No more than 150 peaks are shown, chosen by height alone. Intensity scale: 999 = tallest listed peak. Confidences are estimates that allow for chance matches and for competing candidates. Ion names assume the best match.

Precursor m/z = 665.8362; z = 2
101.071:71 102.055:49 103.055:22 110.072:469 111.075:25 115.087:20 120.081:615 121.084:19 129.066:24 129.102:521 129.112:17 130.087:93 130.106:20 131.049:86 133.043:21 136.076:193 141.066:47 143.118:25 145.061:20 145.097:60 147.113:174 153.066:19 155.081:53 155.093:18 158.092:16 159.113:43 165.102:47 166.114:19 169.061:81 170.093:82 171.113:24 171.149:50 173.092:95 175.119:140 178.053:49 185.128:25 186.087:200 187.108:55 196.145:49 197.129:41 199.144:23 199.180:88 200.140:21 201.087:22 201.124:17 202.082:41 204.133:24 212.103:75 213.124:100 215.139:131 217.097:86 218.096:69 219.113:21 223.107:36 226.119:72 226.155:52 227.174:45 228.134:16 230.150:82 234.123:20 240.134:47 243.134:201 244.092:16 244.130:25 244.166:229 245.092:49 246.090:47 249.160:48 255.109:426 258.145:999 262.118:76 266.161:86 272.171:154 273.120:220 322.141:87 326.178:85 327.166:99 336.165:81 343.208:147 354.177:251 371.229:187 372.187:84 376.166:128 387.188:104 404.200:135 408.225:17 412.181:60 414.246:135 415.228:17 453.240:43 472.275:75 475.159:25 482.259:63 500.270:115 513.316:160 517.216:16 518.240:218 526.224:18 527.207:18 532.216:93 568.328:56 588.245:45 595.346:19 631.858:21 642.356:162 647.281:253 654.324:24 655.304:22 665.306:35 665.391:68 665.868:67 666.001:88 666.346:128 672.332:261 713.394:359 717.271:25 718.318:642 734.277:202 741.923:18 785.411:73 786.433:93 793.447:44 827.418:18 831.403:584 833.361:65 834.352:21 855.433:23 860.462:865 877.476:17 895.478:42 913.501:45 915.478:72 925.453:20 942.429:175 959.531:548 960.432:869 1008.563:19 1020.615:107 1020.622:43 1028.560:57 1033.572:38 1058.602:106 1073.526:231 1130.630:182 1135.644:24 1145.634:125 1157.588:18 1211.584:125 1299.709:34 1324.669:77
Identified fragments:
* 147.113 = y1
* 244.166 = y2
* 404.200 = y3
* 518.240 = y4
* 647.281 = y5
* 718.318 = y6
* 831.403 = y7
* 1073.526 = y9
* 145.061 = b2
* 258.145 = b3
* 371.229 = b4
* 500.270 = b5
* 129.102 = y1-H2O
* 130.087 = y1-NH3
* 226.155 = y2-H2O
* 942.429 = y8-H2O
* 240.134 = b3-H2O
* 482.259 = b5-H2O
* 595.346 = b6-H2O
* 230.150 = a3
* 472.275 = a5
* 475.159 = int(AENC[Carbamidomethyl])
* 102.055 = immonium E
* 133.043 = immonium C(cam)
* 130.106 = y1-H2O isotope
Possible identities:
1. SGLIELAENC[Carbamidomethyl]PK	99%
Modifications: carbamidomethylation on C10
Monoisotopic mass: 1329.6599 Da
Mass error: -1.5 ppm
Share of listed intensity explained: 29%
Backbone bonds with an ion: 10 of 11
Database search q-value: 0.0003
Protein: Importin-5 (NEMVEDRAFT_v1g235624, A7SKV7)
Measured neutral mass: 1329.658 Da
Order not fixed by the main ion series: S1-G2

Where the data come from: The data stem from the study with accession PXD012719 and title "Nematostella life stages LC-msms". The analysed material came from Nematostella vectensis. Proteins were subjected to digestion with trypsin. Note that the instrument was Q Exactive. Multiply charged fragments may be listed at their singly charged m/z, since the data were charge-deconvoluted.